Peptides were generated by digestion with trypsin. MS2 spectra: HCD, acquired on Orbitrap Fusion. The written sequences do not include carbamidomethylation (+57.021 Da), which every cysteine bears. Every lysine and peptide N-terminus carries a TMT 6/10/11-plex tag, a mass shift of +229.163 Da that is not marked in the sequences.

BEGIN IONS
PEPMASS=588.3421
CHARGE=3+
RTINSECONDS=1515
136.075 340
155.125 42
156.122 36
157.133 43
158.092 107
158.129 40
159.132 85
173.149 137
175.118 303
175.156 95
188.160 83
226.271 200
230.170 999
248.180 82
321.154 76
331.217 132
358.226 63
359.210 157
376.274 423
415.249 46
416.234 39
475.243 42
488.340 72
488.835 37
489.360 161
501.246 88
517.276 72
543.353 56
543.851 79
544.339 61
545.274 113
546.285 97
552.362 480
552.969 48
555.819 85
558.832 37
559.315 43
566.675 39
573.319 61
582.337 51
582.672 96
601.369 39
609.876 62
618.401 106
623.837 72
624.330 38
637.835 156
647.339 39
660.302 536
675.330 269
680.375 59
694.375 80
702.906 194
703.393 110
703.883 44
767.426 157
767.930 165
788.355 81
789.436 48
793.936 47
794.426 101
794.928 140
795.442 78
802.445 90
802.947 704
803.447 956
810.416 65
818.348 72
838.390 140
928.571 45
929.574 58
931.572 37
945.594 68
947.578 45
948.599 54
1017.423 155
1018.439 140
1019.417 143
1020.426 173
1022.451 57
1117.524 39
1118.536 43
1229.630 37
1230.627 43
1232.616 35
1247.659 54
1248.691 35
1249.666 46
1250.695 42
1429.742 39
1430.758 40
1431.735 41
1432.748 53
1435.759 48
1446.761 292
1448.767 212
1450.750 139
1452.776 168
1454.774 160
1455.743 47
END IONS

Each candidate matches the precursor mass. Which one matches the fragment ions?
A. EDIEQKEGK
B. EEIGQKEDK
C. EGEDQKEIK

C, peptide EGEDQKEIK. The b and y ions that match come to 4 for A, 4 for B and 15 for C.

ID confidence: 0.99
Peak annotations: 376.274 y1 | 489.360 y2 | 618.401 y3 | 488.340 y4²⁺ | 552.362 y5²⁺ | 609.876 y6²⁺ | 702.906 y8²⁺ | 359.210 b1 | 416.234 b2 | 545.274 b3 | 660.302 b4 | 788.355 b5 | 573.319 b6²⁺ | 637.835 b7²⁺ | 694.375 b8²⁺ | 601.369 y3-NH3 | 543.353 y5-H2O²⁺ | 543.851 y5-NH3²⁺ | 331.217 a1 | 517.276 a3 | 582.337 parent-H2O³⁺ | 582.672 parent-NH3³⁺ | 230.170 intact tag